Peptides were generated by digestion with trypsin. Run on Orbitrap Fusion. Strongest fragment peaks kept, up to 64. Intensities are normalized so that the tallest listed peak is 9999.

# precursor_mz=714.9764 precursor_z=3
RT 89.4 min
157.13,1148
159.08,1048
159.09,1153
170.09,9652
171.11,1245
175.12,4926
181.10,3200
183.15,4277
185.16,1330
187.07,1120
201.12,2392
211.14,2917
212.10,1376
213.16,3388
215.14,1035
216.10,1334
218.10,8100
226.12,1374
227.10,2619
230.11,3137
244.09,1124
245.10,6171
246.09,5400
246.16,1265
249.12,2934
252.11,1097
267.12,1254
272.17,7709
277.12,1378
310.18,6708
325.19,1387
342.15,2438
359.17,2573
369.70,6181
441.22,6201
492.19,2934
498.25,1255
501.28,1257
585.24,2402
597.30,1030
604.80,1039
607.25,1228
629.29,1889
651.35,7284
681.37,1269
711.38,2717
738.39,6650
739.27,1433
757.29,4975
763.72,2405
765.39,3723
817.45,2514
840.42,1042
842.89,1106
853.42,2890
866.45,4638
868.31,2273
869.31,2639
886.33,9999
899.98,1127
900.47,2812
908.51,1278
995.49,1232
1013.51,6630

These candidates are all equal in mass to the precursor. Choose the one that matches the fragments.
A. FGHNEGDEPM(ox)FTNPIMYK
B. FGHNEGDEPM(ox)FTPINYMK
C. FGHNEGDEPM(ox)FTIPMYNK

The answer is A. Match counts for b and y ions: 12 for A, 10 for B and 9 for C.

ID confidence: firm, 99%
Interpreted peaks: 310.18 [y2], 441.22 [y3], 651.35 [y5], 765.39 [y6], 866.45 [y7], 1013.51 [y8], 629.29 [y10++], 342.15 [b3], 585.24 [b5], 757.29 [b7], 886.33 [b8], 492.19 [b9++], 995.49 [y8-H2O], 498.25 [y8-H2O++], 597.30 [y10-CH4SO++], 739.27 [b7-H2O], 868.31 [b8-H2O], 869.31 [b8-NH3], 325.19 [NPI internal], 607.25 [PM(ox)FTN internal]